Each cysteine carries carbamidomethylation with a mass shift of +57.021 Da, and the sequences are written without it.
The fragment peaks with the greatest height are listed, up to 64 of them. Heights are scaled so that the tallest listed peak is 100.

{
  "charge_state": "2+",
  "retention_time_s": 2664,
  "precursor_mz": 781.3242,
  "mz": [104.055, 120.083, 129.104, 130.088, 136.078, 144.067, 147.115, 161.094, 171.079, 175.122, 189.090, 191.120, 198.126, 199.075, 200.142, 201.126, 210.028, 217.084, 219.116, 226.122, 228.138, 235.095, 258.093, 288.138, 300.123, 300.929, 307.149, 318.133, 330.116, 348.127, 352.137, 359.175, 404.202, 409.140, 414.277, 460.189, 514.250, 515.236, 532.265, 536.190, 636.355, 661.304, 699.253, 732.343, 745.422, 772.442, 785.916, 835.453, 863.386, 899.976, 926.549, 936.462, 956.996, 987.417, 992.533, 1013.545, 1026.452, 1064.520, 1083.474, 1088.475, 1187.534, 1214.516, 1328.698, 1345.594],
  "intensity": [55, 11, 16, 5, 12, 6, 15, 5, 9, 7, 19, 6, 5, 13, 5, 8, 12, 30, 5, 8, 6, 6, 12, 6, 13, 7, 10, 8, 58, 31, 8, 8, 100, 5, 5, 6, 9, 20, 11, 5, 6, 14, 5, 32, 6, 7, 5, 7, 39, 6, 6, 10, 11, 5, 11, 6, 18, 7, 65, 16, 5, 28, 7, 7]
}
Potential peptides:
  DTMMGYMAEQPCK	99%
Formula: C63H100N16O22S4
Calculated monoisotopic mass: 1560.6081 Da
Mass error: +16.5 ppm
Share of listed intensity explained: 71%
Bonds covered: 11 of 12
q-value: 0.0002
Peaks accounted for: M immonium = 104.055, y1-H2O = 129.104, y1-NH3 = 130.088, Y immonium = 136.078, y1 = 147.115, a2 = 189.090, int. QP-CO = 198.126, b2-H2O = 199.075, b2 = 217.084, int. QP = 226.122, int. PC = 258.093, y2 = 307.149, b3-H2O = 330.116, b3 = 348.127, int. MGY = 352.137, y3 = 404.202, int. MAEQ = 460.189, y4-H2O = 514.250, y4-NH3 = 515.236, y4 = 532.265, b5 = 536.190, y5 = 661.304, b6 = 699.253, y6 = 732.343, y7 = 863.386, y8 = 1026.452, y9 = 1083.474, y10 = 1214.516

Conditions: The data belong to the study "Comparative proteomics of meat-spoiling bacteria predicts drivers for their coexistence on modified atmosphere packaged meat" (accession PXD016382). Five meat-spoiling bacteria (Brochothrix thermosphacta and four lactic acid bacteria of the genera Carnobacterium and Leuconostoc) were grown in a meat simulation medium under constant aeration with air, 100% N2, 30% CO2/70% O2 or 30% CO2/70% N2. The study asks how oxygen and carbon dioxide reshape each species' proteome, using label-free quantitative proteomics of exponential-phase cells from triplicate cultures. Sample conditions: material: bacterial cells; medium: meat simulation medium; time: exponential growth phase. The proteins had been digested by trypsin. The peptide ions were fragmented by HCD; the mass spectrometer was Q Exactive HF-X.